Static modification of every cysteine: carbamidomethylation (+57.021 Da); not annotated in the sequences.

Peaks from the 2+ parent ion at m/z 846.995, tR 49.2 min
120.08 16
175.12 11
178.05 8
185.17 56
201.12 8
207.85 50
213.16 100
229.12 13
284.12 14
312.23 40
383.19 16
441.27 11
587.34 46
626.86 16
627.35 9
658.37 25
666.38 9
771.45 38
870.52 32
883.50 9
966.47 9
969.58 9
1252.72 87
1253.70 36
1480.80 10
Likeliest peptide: LVVEPGEVVLAPTLEK
Estimated probability: 90%
PTMs: none
Calculated mass: 1691.9709 Da
From protein: Deoxycytidine triphosphate deaminase (dcd, A0A9R0UBU3)
Measured neutral mass: 1691.975 Da
Stretches of unproven order: L1-V2, P5-V8, P12-K16
Peak labels: 185.17 a2 | 201.12 int VE-28 | 213.16 b2 | 229.12 int VE | 284.12 int EPG | 312.23 b3 | 383.19 int VEPG | 441.27 b4 | 587.34 y5 | 626.86 y12(2+) | 658.37 y6 | 771.45 y7 | 870.52 y8 | 1252.72 y12 | 1480.80 y14

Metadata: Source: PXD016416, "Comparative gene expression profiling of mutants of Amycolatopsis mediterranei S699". The origin of the sample is Amycolatopsis mediterranei S699. Sample details: material: cells. The proteins underwent trypsin digestion. MS instrument: Q Exactive.